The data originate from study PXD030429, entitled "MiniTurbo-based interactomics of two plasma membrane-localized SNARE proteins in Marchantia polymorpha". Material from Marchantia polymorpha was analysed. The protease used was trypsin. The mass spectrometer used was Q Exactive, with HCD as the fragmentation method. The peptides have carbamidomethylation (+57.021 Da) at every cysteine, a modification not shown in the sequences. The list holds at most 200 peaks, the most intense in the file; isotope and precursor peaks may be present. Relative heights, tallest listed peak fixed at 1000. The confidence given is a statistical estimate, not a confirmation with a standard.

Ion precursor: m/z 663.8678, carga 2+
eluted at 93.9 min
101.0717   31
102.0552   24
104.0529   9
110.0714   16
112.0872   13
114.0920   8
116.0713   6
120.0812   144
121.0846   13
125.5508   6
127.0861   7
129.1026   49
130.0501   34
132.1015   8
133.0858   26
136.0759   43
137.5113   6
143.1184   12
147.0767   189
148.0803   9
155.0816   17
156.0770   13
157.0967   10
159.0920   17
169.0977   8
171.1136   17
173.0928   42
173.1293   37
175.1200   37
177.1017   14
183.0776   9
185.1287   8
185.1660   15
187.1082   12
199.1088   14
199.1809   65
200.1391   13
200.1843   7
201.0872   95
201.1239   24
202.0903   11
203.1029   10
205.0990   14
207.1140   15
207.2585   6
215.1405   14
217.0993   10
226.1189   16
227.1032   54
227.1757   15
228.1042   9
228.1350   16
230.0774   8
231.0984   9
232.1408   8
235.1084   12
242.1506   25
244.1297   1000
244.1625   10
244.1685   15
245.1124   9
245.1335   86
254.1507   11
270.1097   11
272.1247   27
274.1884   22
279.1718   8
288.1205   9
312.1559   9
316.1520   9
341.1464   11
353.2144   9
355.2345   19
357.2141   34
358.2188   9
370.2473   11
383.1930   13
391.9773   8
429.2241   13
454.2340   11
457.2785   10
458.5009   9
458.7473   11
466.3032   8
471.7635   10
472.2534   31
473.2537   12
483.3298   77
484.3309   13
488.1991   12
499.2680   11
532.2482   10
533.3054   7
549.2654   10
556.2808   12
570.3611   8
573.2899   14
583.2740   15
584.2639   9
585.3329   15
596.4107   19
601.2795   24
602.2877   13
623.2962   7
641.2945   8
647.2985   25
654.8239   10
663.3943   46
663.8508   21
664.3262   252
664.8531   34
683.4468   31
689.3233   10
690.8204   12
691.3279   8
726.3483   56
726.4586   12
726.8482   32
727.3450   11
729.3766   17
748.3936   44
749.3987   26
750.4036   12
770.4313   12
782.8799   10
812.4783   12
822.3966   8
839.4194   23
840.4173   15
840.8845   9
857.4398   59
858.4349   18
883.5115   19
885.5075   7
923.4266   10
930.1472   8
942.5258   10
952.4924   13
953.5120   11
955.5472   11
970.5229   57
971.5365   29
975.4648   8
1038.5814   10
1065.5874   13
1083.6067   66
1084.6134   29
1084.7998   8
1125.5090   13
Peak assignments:
147.0767 y1
244.1297 y2
357.2141 y3
726.4586 y6
201.0872 b2
272.1247 b3
488.1991 b5
601.2795 b6
729.3766 b7
857.4398 b8
429.2241 b8++
970.5229 b9
1083.6067 b10
130.0501 y1-NH3
226.1189 y2-H2O
227.1032 y2-NH3
1038.5814 y9-NH3
183.0776 b2-H2O
583.2740 b6-H2O
839.4194 b8-H2O
1065.5874 b10-H2O
533.3054 b10-H2O++
173.0928 a2
573.2899 a6
942.5258 a9
173.1293 internal-SL-CO
199.1809 internal-IL-CO
201.1239 internal-SL
227.1757 internal-IL
242.1506 internal-QI
270.1097 internal-AES-H2O
288.1205 internal-AES
355.2345 internal-QIL
370.2473 internal-LKQ
457.2785 internal-SLKQ
483.3298 internal-LKQI
101.0717 imm(Q)
102.0552 imm(E)
148.0803 y1 isotope
200.1843 internal-IL-CO isotope
202.0903 b2 isotope
228.1042 y2-NH3 isotope
358.2188 y3 isotope
484.3309 internal-LKQI isotope
602.2877 b6 isotope
840.4173 b8-H2O isotope
1084.6134 b10 isotope
Best match: AEAESLKQILPQ
Estimated probability: 0.99
Elemental formula: C58H99N15O20 | Precursor mass error: +1.5 ppm | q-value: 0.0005 | From protein: dynamin GTPase (AXG93_1838s1110, A0A176WGT2) | Organism: Marchantia polymorpha | Observed mass: 1325.721 Da | Peptide ends: one end was not made by the enzyme